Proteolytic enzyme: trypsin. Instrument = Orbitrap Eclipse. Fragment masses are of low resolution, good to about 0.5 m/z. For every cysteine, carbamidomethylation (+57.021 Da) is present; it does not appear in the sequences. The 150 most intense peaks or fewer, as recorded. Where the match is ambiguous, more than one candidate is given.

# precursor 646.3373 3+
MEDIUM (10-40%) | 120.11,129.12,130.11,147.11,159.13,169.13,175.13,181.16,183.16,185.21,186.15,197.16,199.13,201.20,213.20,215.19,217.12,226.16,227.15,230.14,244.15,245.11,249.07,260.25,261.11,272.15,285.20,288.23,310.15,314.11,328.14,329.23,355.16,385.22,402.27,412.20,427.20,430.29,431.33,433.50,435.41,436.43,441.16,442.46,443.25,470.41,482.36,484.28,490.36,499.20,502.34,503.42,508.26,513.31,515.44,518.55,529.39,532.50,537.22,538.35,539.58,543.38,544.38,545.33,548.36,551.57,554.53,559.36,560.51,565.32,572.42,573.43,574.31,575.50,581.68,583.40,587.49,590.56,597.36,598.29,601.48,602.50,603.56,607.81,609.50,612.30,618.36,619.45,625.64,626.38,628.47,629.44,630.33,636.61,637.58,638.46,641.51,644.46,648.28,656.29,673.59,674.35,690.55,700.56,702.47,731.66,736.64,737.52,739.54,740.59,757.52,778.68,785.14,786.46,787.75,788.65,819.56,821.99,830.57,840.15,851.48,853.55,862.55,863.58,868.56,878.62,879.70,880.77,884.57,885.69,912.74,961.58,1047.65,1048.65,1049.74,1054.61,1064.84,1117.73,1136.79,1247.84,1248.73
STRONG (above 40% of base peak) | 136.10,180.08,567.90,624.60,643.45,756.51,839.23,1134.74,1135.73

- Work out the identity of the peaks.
  175.13  y1 +R
288.23  y2 +L
435.41  y3 +F
572.42  y4 +H
643.45  y5 +A
756.51  y6 +L
884.57  y7 +Q
1047.65  y8 +Y
1134.74  y9 +S
567.90  y9 2+
1247.84  y10 +L
624.60  y10 2+
788.65  y13 2+ +DNV
839.23  y14 2+ +T
912.74  y15 2+ +M(+15.99)
261.11  b2 +LM(+15.99)
626.38  y5-NH3
739.54  y6-NH3
574.31  b5-NH3
786.46  b7-NH3
120.11  F immonium
136.10  Y immonium
644.46  y5 13C
757.52  y6 13C
885.69  y7 13C
1048.65  y8 13C
1135.73  y9 13C
1248.73  y10 13C

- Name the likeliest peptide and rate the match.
  #1 LM(+15.99)TDNVLSYQLAHFLR, probability 99%

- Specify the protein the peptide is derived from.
  RAP domain-containing protein (TGME49_267775, S8F225), residues 692 to 707.

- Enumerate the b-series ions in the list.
  b2.

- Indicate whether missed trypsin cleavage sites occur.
  No.